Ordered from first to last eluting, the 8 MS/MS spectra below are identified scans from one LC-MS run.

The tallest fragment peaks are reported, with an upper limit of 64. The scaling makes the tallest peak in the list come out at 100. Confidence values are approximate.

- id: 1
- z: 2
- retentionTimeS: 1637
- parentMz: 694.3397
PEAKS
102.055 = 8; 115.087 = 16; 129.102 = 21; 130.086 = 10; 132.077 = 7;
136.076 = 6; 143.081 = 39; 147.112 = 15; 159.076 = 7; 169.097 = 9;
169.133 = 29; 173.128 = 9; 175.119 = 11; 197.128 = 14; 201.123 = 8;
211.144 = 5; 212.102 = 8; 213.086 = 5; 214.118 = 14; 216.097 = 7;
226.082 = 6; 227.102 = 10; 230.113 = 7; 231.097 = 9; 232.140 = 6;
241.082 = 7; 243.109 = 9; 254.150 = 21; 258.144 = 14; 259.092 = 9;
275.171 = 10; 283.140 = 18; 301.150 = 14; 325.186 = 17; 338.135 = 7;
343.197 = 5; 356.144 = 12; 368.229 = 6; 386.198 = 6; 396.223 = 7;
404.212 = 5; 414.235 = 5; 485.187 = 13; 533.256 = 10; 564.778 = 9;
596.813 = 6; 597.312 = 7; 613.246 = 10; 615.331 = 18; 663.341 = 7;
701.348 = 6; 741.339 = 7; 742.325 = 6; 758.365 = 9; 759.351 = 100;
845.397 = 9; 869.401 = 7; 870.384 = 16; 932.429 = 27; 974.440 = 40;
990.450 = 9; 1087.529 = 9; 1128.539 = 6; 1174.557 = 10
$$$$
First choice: AAASLSQPEEEQK
Posterior probability: 99%
Matched peaks: 102.055 imm E; 115.087 a2; 129.102 y1-H2O; 130.086 y1-NH3; 143.081 b2; 147.112 y1; 159.076 int(AS); 173.128 int(SL-CO); 201.123 int(SL); 212.102 int(AAS-H2O); 214.118 b3; 216.097 int(SQ); 227.102 int(PE); 230.113 int(AAS); 231.097 int(EE-CO); 241.082 int(EE-H2O); 258.144 y2-NH3; 259.092 int(EE); 275.171 y2; 283.140 b4-H2O; 301.150 b4; 338.135 int(PEE-H2O); 343.197 int(AASL); 356.144 int(PEE); 386.198 y3-H2O; 396.223 b5-H2O; 404.212 y3; 414.235 b5; 485.187 int(PEEE); 533.256 y4; 613.246 int(PEEEQ); 741.339 y6-H2O; 742.325 y6-NH3; 759.351 y6; 869.401 y7-H2O; 870.384 y7-NH3; 974.440 y8; 1087.529 y9; 1174.557 y10

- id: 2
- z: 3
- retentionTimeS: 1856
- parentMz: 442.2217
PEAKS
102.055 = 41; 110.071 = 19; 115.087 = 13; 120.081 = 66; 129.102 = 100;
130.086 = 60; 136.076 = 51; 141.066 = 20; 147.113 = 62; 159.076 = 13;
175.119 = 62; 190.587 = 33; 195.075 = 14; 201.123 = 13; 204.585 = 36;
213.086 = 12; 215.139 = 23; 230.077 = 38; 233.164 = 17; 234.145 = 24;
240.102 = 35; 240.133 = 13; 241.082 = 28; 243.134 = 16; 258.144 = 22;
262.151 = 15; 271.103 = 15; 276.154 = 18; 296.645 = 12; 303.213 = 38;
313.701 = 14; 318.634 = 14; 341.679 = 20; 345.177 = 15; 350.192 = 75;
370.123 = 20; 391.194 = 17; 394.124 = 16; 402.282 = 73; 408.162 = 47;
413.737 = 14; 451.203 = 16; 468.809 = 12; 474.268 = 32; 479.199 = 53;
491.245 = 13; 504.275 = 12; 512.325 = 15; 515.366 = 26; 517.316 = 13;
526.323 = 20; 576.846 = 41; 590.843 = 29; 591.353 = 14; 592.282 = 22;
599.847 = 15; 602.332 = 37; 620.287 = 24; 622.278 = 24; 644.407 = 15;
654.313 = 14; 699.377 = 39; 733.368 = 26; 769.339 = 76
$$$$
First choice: KFSC[+57.0215]PIC[+57.0215]EKR
Posterior probability: 90%
Matched peaks: 102.055 imm E; 120.081 imm F; 175.119 y1; 296.645 y4^2; 303.213 y2; 592.282 y4; 620.287 b5; 733.368 b6

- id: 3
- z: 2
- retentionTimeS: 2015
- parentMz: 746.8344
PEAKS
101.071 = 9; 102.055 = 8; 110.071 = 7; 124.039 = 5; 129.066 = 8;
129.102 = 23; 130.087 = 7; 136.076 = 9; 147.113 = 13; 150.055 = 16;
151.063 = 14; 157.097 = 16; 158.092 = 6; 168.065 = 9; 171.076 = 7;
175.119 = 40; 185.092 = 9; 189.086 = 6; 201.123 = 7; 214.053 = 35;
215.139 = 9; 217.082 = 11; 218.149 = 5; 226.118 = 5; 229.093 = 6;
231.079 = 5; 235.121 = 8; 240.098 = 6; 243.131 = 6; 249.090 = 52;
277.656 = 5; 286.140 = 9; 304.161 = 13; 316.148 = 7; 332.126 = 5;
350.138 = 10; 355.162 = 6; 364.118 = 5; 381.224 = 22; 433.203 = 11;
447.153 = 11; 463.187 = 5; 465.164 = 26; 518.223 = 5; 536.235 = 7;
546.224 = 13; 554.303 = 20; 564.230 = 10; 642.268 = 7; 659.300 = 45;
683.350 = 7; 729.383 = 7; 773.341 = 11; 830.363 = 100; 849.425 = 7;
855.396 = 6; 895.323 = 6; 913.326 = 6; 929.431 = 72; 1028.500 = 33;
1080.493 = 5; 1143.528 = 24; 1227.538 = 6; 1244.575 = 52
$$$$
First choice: TM[+15.9949]TDVVGNPEEER
Posterior probability: 99%
Matched peaks: 102.055 imm E; 129.102 int(VG-CO); 157.097 int(VG); 158.092 y1-NH3; 175.119 y1; 185.092 b2-CH4SO; 189.086 int(TD-CO); 217.082 int(TD); 231.079 b2-H2O; 249.090 b2; 286.140 b3-CH4SO; 304.161 y2; 316.148 int(TDV); 332.126 b3-H2O; 350.138 b3; 364.118 int(M[+15.9949]TD); 433.203 y3; 447.153 b4-H2O; 463.187 int(M[+15.9949]TDV); 465.164 b4; 536.235 a5; 546.224 b5-H2O; 564.230 b5; 642.268 y5-NH3; 659.300 y5; 773.341 y6; 830.363 y7; 929.431 y8; 1028.500 y9; 1143.528 y10; 1227.538 y11-NH3; 1244.575 y11

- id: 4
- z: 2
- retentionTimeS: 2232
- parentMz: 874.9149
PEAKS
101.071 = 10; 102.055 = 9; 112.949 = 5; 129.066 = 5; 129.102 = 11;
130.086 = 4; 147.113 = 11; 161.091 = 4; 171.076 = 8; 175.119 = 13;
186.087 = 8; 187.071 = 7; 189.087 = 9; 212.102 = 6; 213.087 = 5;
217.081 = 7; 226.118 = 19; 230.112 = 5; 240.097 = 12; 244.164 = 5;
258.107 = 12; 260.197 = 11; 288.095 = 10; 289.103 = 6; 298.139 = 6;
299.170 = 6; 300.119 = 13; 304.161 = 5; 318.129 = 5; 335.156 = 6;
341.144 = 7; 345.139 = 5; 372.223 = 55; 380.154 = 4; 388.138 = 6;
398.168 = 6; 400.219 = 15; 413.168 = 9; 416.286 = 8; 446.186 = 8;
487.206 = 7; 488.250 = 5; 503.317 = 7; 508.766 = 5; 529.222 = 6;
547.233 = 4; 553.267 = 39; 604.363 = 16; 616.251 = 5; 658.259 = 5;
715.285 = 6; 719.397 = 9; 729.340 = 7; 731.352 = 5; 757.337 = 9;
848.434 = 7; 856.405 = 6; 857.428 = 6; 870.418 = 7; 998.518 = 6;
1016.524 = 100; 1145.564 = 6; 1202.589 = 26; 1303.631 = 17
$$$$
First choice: TSEQTGEPAEDTSGVIK
Posterior probability: 99%
Matched peaks: 101.071 imm Q; 102.055 imm E; 129.102 y1-H2O; 130.086 y1-NH3; 147.113 y1; 161.091 a2; 171.076 b2-H2O; 187.071 int(GE); 189.087 b2; 212.102 int(QT-H2O); 217.081 int(SE); 230.112 int(QT); 240.097 int(EQ-H2O); 258.107 int(EQ); 260.197 y2; 298.139 int(EPA); 300.119 b3-H2O; 318.129 b3; 345.139 int(SEQ); 413.168 int(PAED); 416.286 y4; 446.186 b4; 503.317 y5; 508.766 y10^2; 529.222 b5-H2O; 547.233 b5; 604.363 y6; 715.285 b7-H2O; 719.397 y7; 848.434 y8; 998.518 y10-H2O; 1016.524 y10; 1145.564 y11; 1202.589 y12; 1303.631 y13

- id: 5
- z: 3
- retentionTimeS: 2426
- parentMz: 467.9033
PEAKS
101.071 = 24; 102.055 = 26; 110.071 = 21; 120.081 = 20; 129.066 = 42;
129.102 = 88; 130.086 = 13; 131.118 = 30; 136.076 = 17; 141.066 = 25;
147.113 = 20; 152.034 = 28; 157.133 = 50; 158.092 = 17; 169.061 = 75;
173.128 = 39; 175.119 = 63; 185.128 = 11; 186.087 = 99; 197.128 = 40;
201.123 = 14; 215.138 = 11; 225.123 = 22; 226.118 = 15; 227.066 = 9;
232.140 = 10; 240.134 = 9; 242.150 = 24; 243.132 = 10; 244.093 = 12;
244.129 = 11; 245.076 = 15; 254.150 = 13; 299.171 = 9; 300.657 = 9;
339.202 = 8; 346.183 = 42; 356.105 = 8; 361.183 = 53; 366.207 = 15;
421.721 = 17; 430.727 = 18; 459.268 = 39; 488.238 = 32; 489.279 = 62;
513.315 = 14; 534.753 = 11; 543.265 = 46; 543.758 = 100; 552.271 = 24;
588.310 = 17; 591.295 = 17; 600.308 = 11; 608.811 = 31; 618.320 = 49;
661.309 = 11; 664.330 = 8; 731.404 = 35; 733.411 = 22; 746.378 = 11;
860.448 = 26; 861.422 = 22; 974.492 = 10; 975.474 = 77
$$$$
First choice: GQLQDELEKGER
Posterior probability: 99%
Matched peaks: 101.071 imm Q; 102.055 imm E; 158.092 a2; 169.061 b2-NH3; 175.119 y1; 186.087 b2; 215.138 int(EL-CO); 225.123 int(EL-H2O); 227.066 int(DE-H2O); 242.150 int(QL); 243.132 int(EL); 244.093 int(QD); 245.076 int(DE); 299.171 b3; 300.657 y5-H2O^2; 361.183 y3; 366.207 y6^2; 421.721 y7-H2O^2; 430.727 y7^2; 488.238 y8^2; 489.279 y4; 543.265 y9-H2O^2; 543.758 y9-NH3^2; 552.271 y9^2; 600.308 y5-H2O; 608.811 y10^2; 618.320 y5; 664.330 y11-NH3^2; 731.404 y6; 860.448 y7; 975.474 y8

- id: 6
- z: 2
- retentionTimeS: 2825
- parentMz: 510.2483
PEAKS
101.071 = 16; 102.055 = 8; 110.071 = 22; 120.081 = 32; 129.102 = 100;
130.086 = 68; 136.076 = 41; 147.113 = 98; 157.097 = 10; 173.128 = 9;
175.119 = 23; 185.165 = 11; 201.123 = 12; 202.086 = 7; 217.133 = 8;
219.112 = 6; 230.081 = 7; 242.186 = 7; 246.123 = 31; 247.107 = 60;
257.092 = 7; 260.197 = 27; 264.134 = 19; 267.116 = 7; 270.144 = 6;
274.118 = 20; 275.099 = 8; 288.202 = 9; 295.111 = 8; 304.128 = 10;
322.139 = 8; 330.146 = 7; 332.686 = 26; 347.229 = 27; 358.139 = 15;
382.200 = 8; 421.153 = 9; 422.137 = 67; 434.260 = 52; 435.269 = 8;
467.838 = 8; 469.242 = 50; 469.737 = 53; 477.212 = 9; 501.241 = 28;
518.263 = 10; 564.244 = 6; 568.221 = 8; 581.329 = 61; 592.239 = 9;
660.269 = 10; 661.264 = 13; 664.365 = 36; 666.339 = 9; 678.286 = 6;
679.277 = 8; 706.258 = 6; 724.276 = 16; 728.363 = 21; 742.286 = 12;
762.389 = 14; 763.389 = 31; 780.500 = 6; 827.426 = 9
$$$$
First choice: QYM[+15.9949]FSSLK
Posterior probability: 99%
Matched peaks: 101.071 a1; 120.081 imm F; 129.102 y1-H2O; 130.086 y1-NH3; 136.076 imm Y; 147.113 y1; 173.128 int(SL-CO); 201.123 int(SL); 242.186 y2-H2O; 260.197 y2; 264.134 a2; 267.116 int(M[+15.9949]F-CO); 274.118 b2-H2O; 275.099 b2-NH3; 295.111 int(M[+15.9949]F); 304.128 int(FSS-H2O); 322.139 int(FSS); 347.229 y3; 421.153 b3-H2O; 422.137 b3-NH3; 434.260 y4; 501.241 precursor-H2O^2; 568.221 b4-H2O; 581.329 y5; 664.365 y6-CH4SO; 728.363 y6; 742.286 b6-H2O; 827.426 y7-CH4SO

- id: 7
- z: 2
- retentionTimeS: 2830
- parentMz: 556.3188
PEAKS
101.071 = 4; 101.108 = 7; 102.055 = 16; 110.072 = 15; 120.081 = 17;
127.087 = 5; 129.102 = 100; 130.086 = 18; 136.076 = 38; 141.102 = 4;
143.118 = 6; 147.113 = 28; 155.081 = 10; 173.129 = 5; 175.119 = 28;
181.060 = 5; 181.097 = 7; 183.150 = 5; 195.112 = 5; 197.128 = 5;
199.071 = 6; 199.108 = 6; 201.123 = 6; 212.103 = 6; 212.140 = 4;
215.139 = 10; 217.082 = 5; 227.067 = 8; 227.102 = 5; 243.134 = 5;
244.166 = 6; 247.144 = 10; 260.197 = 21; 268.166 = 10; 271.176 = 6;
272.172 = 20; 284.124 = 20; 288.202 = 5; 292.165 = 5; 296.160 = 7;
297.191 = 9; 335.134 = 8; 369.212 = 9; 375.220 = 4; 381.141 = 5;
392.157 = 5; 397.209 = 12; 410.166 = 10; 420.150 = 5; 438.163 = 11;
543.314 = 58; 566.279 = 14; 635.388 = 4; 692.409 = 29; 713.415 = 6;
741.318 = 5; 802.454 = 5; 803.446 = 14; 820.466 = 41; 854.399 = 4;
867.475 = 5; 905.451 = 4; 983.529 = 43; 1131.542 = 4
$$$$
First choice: KYQGSFILR
Posterior probability: 99%
Matched peaks: 101.071 imm Q; 101.108 a1; 120.081 imm F; 136.076 imm Y; 175.119 y1; 271.176 y2-NH3; 288.202 y2; 292.165 b2; 635.388 y5; 692.409 y6; 802.454 y7-H2O; 803.446 y7-NH3; 820.466 y7; 983.529 y8

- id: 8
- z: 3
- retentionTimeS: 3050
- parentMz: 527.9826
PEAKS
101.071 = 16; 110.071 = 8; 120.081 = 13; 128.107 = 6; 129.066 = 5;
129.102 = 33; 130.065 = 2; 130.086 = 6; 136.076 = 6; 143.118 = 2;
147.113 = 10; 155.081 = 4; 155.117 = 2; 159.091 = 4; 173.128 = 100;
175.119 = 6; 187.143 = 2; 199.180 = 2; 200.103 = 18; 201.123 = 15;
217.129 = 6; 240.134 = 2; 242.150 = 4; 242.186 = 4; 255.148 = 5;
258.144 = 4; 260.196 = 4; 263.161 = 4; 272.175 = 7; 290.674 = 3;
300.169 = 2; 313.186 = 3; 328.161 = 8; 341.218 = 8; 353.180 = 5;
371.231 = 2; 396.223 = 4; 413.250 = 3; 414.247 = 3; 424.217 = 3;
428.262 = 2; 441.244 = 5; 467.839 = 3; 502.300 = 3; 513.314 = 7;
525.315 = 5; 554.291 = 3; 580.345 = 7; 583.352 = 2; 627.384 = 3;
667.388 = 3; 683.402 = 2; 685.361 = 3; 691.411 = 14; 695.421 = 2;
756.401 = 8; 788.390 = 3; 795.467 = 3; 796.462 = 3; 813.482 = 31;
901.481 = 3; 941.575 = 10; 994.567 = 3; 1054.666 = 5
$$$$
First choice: TVGAAQLKPTLNQLK
Posterior probability: 99%
Matched peaks: 101.071 imm Q; 129.066 int(GA); 129.102 y1-H2O; 130.086 y1-NH3; 147.113 y1; 173.128 a2; 200.103 int(AQ); 201.123 b2; 240.134 b3-H2O; 242.150 int(QL); 242.186 y2-H2O; 258.144 b3; 260.196 y2; 313.186 int(AQL); 328.161 int(GAAQ); 371.231 y3-NH3; 502.300 y4; 554.291 int(PTLNQ); 583.352 y10-NH3^2; 627.384 y11^2; 691.411 y13^2; 795.467 y7-H2O; 796.462 y7-NH3; 813.482 y7; 941.575 y8; 1054.666 y9
Looks chimeric with: KPM[+15.9949]SLASGLVPAAPPK [z=3] - 341.218 y3; 580.345 y6; 788.390 b8; 901.481 b9

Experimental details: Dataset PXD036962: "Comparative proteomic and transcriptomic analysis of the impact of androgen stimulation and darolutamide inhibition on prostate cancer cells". Taxonomy: Homo sapiens. Experimental condition: strain: VCaP; material: prostate cancer cell line. The digesting enzyme was trypsin. The fragmentation method was HCD, and the measurements were made on Q Exactive Plus.